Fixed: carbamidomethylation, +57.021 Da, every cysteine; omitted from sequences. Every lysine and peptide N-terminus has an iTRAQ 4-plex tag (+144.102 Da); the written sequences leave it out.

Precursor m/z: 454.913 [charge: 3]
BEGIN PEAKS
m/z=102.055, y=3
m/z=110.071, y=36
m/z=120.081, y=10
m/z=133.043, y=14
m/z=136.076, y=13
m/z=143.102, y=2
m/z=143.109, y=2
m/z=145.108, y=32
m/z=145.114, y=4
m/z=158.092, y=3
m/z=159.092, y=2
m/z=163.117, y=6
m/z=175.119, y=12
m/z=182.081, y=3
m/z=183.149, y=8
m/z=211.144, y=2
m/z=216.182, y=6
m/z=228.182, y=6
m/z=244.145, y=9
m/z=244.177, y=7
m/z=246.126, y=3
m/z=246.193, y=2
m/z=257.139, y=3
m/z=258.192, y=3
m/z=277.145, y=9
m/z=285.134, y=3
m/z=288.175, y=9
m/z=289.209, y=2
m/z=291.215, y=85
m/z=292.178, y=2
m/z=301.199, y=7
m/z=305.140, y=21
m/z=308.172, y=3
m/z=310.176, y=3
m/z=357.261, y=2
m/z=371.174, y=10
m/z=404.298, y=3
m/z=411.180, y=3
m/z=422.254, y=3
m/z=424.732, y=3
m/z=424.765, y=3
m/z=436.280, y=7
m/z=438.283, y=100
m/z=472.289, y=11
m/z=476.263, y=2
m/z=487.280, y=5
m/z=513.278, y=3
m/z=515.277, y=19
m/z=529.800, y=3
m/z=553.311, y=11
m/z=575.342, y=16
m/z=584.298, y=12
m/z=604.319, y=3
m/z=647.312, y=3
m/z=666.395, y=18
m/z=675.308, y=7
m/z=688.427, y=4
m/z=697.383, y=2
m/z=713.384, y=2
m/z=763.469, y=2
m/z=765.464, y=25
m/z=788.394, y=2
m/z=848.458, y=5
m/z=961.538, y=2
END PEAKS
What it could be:
1. CPICLHFK | 0.99
Modified residues: only the fixed ones
Backbone bonds with an ion: 7 of 7
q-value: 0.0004
From protein: Predicted gene 1096 (Gm1096, A0ABA7IXB7)
Residues: 140-147
Species: Mus musculus
Specificity: one end was not made by the enzyme
Fragment assignments: 291.215 (y(1)), 438.283 (y(2)), 575.342 (y(3)), 288.175 (y(3)++), 688.427 (y(4)), 848.458 (y(5)), 424.732 (y(5)++), 961.538 (y(6)), 529.800 (y(7)++), 305.140 (b(1)), 515.277 (b(3)), 675.308 (b(4)), 788.394 (b(5)), 277.145 (a(1)), 487.280 (a(3)), 647.312 (a(4)), 183.149 (int(PI-CO)), 211.144 (int(PI)), 257.139 (int(HF-CO)), 285.134 (int(HF)), 371.174 (int(PIC)), 411.180 (int(CLH)), 110.071 (imm. H), 120.081 (imm. F), 133.043 (imm. C(cam)), 145.108 (cleaved tag)

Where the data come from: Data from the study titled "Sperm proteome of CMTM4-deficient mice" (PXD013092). Sample from Mus musculus. Sample details: material: sperm; itraq mix: Cmtm4 knockout and wild type. For digestion, trypsin was used. What were the spectra measured on? Q Exactive.